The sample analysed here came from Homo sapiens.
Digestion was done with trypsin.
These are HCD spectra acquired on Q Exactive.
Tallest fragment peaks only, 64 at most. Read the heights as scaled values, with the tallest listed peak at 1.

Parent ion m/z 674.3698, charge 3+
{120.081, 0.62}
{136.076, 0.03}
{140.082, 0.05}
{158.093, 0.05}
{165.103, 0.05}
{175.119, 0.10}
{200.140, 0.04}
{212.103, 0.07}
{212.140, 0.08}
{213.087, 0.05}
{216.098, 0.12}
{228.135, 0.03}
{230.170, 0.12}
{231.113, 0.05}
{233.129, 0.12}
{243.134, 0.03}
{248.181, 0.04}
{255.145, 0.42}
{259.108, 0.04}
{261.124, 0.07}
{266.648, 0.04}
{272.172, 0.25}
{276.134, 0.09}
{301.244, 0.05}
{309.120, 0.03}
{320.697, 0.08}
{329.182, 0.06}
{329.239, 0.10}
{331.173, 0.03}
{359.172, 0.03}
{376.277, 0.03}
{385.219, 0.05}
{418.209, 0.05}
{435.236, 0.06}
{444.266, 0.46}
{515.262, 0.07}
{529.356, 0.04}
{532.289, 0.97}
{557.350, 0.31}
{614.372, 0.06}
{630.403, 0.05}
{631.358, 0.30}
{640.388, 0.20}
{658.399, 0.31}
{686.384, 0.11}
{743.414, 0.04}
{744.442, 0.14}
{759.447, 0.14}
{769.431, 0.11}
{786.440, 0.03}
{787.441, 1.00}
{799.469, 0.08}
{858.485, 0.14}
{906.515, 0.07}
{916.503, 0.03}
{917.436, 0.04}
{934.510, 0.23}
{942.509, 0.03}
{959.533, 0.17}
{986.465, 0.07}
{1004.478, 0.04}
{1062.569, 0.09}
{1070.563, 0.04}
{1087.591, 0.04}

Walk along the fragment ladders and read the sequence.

The 3+ precursor at m/z 674.3698 corresponds to a neutral mass of 2020.088 Da.

In the y series, reading runs from the C-terminus and begins at water plus a proton (19.018):
y1 175.119: +156.101 = R
y2 272.172: +97.053 = P
y3 435.236: +163.064 = Y
y4 532.289: +97.053 = P
y5 631.358: +99.069 = V
y6 744.442: +113.084 = L/I
y7 858.485: +114.043 = N
y8 959.533: +101.048 = T
y9 1087.591: +128.058 = Q
Delta (MH+ - last y): 933.50 = an unresolved gap

Series: b; read from: N-terminus; start: a proton (1.007):
b1 329.239: +328.232 = V with the terminal +229.16
b2 444.266: +115.027 = D
b3 557.350: +113.084 = L/I
b4 658.399: +101.049 = T
b5 787.441: +129.042 = E
b6 934.510: +147.069 = F
b7 1062.569: +128.059 = Q

The peptide that matches is [TMT6plex]-VDLTEFQTNLVPYPR, with a calculated mass of 2020.083 Da. Note that the steps do not separate L from I.

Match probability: 99%
Fragment annotation:
175.119 y(1)
272.172 y(2)
435.236 y(3)
532.289 y(4)
266.648 y(4)++
631.358 y(5)
744.442 y(6)
858.485 y(7)
959.533 y(8)
1087.591 y(9)
329.239 b(1)
444.266 b(2)
557.350 b(3)
658.399 b(4)
787.441 b(5)
934.510 b(6)
1062.569 b(7)
158.093 y(1)-NH3
255.145 y(2)-NH3
418.209 y(3)-NH3
515.262 y(4)-NH3
942.509 y(8)-NH3
1070.563 y(9)-NH3
640.388 b(4)-H2O
769.431 b(5)-H2O
916.503 b(6)-H2O
301.244 a(1)
529.356 a(3)
630.403 a(4)
759.447 a(5)
906.515 a(6)
200.140 internal NL-CO
216.098 internal TN
228.135 internal NL
233.129 internal PY-CO
261.124 internal PY
276.134 internal FQ
329.182 internal TNL
120.081 immonium F
136.076 immonium Y
230.170 tag ion